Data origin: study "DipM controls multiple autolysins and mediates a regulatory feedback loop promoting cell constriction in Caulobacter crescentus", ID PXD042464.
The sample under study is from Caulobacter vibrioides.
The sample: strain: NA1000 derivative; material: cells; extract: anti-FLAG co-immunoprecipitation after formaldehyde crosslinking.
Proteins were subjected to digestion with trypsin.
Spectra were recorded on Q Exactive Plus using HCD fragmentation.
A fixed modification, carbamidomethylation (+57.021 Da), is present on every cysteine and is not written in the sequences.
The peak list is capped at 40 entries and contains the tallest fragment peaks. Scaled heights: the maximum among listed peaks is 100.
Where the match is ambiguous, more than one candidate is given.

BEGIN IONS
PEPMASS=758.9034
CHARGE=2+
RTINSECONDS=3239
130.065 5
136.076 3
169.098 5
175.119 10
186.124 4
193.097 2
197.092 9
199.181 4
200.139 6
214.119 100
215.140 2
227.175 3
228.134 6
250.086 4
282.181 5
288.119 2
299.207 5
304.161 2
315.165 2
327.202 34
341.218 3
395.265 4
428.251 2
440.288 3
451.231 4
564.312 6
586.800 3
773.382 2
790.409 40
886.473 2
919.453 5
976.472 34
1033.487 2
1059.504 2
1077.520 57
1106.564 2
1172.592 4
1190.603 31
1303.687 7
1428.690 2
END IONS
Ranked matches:
1) VNILTGEPELFER - almost certain
Modifications: none
Error: -0.7 ppm
Bonds covered: 10 of 12
Protein: Acylamino-acid-releasing enzyme (CCNA_03839, A0A0H3CEH6)
Residues: 194-206
Taxon: Caulobacter vibrioides
Measured neutral mass: 1515.792 Da
Residues whose order the peaks leave open: V1-N2, P8-E9
Ion assignments:
y1: 175.119
y2: 304.161
y3: 451.231
y4: 564.312
y6: 790.409
y7: 919.453
y8: 976.472
y9: 1077.520
y10: 1190.603
y11: 1303.687
b2: 214.119
b3: 327.202
b4: 440.288
y6-NH3: 773.382
y9-H2O: 1059.504
y10-H2O: 1172.592
y10-H2O(2+): 586.800
b2-NH3: 197.092
a2: 186.124
a3: 299.207
int. IL-CO: 199.181
int. NI-CO: 200.139
int. LT: 215.140
int. IL: 227.175
int. NI: 228.134
int. TGE: 288.119
int. NIL: 341.218